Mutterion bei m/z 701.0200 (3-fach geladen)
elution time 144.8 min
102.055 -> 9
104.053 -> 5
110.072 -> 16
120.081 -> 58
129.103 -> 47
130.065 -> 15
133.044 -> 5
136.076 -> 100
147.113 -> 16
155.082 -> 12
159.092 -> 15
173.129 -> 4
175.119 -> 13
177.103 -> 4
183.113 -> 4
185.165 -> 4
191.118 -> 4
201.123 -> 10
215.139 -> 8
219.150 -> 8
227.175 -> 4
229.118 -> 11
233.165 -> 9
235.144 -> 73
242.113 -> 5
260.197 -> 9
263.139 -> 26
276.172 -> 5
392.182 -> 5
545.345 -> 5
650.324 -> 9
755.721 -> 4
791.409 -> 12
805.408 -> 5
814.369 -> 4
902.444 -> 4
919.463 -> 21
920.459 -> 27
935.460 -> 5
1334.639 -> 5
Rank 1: YVEVFKSNNVEMDWVLK at M+1, 90%
Modifications: none | Calculated monoisotopic mass: 2099.0398 Da | Share of listed intensity explained: 77% | From protein: Heterogeneous nuclear ribonucleoprotein H (HNRNPH1, P31943) | Position in protein: 82-98 | Protein's organism: Homo sapiens | Stretches of unproven order: Y1-V2, F5-K6, S7-V10, M12-D13, W14-V15
Annotation: imm(Y) = 136.076, a(2) = 235.144, imm(F) = 120.081, y(1)-H2O = 129.103, y(7) = 920.459, b(2) = 263.139, y(15)²⁺ = 919.463, y(1) = 147.113, imm(W) = 159.092, y(6) = 791.409, internal-VE = 229.118, internal-VE-CO = 201.123, imm(E) = 102.055, y(2) = 260.197, y(11) = 1334.639, internal-FK = 276.172, y(4) = 545.345, imm(M) = 104.053, y(13)²⁺ = 805.408, b(3) = 392.182, y(7)-H2O = 902.444

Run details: Organism(s): Homo sapiens. Recorded for this sample: strain: K562; material: nuclear fraction; extract: total protein; method: nanoLC-MS/MS Q Exactive Plus, data-dependent. The sample was digested using trypsin. Note that fragmentation was by HCD.